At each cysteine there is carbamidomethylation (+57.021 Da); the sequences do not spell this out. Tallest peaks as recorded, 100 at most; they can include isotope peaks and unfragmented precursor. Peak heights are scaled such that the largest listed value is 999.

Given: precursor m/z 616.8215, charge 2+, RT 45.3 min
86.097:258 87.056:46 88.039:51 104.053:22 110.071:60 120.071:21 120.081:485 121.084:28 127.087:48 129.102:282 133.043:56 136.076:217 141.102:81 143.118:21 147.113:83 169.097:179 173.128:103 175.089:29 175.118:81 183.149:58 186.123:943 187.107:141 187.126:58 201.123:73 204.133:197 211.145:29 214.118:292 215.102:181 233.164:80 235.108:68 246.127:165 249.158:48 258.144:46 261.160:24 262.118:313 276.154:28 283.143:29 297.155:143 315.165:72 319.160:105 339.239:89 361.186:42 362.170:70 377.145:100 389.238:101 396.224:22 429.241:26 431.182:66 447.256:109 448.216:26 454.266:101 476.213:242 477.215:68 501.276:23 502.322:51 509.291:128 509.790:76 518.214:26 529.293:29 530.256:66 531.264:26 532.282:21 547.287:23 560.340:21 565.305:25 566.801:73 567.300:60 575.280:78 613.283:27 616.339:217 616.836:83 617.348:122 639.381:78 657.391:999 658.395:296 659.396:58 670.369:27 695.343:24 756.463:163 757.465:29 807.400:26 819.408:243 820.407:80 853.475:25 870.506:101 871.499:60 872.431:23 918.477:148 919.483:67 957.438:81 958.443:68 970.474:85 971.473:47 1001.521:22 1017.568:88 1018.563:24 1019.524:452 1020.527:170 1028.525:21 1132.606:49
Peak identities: 147.113 y1 | 276.154 y2 | 389.238 y3 | 502.322 y4 | 819.408 y7 | 918.477 y8 | 1019.524 y9 | 214.118 b2 | 315.165 b3 | 129.102 y1-H2O | 258.144 y2-H2O | 1001.521 y9-H2O | 297.155 b3-H2O | 396.224 b4-H2O | 87.056 a1 | 186.123 a2 | 86.097 L/I immonium | 88.039 D immonium | 187.126 a2 iso1 | 820.407 y7 iso1 | 919.483 y8 iso1 | 1020.527 y9 iso1
Suggested sequence: NVTVSDDIIEK
Chance of being right: 99%
Other candidates: -
Mass error: -0.9 ppm | Explained intensity: 33% | Species: Nasonia vitripennis | Measured neutral mass: 1231.628 Da | Residues the ladder does not order: N1-V2, S5-D7
Probably co-isolated: VDFNVPLKDGK, charge 2, m/z 616.34; its peaks: 204.133 y2 | 215.102 b2 | 319.160 y3 | 362.170 b3 | 447.256 y4 | 476.213 b4 | 560.340 y5 | 575.280 b5 | 657.391 y6 | 756.463 y7 | 870.506 y8 | 1017.568 y9

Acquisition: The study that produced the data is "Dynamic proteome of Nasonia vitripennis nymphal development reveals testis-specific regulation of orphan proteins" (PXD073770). The sample material stems from Nasonia vitripennis. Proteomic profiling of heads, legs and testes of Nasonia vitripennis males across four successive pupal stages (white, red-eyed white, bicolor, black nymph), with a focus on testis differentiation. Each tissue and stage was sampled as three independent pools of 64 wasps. Enzyme used for proteolysis: trypsin. Measured on Q Exactive HF.